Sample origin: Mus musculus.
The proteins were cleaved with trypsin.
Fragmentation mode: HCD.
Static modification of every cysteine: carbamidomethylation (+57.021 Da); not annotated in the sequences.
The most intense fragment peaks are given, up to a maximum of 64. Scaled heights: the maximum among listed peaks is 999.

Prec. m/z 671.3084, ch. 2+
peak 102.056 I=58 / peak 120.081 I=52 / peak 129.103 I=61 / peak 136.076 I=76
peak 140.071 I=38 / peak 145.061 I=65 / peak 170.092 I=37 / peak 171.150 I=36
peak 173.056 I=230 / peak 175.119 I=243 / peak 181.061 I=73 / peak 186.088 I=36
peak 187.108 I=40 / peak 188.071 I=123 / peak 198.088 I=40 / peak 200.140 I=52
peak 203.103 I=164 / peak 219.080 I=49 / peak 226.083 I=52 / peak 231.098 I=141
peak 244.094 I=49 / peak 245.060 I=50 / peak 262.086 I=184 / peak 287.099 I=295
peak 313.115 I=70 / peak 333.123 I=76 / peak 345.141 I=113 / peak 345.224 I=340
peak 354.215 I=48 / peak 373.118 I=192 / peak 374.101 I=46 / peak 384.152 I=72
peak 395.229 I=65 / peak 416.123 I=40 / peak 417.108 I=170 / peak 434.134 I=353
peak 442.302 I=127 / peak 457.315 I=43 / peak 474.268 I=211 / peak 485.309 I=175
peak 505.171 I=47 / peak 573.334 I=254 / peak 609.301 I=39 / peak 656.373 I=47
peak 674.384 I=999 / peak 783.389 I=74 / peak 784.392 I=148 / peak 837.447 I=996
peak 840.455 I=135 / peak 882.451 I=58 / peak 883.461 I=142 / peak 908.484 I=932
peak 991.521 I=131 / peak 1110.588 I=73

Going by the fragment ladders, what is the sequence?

The neutral mass of the precursor (m/z 671.3084, 2+) is 1340.602 Da.

y ions in order from the C-terminus, measured from water plus a proton (19.018):
y1 175.119: +156.101 = R
y3 345.224: +170.105 = a gap (could be A + V, or G + L/I, in either order)
y4 474.268: +129.044 = E
y5 573.334: +99.066 = V
y6 674.384: +101.050 = T
y7 837.447: +163.063 = Y
y8 908.484: +71.037 = A
Subtract the last y ion from the whole peptide (MH+): 433.13 = a gap, not read here

Start at 1.007 (a proton) and follow the b series from the N-terminus:
b ion 173.056: +172.049 = a gap (could be D + G, in either order)
b ion 287.099: +114.043 = N
b ion 434.134: +147.035 = M(+15.99)
b ion 505.171: +71.037 = A

So far the sequence reads <172.049>NM(+15.99)AYTVE<170.105>R, with masses in place of the unread parts.

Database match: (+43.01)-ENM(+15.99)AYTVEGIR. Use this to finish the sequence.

Gap 172.049 -> (+43.01)-E (172.048)
Gap 170.105 -> GI (170.106)
Total: 1340.603 Da calculated, 1340.602 Da from the precursor.

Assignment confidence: strong, 90%
Matched peaks:
102.056  imm E
136.076  imm Y
145.061  a1
173.056  b1
175.119  y1
219.080  internal M(+15.99)A
262.086  internal NM(+15.99)
287.099  b2
333.123  internal NM(+15.99)A
345.224  y3
416.123  b3-H2O
417.108  b3-NH3
434.134  b3
474.268  y4
505.171  b4
573.334  y5
656.373  y6-H2O
674.384  y6
837.447  y7
908.484  y8
991.521  y9-CH4SO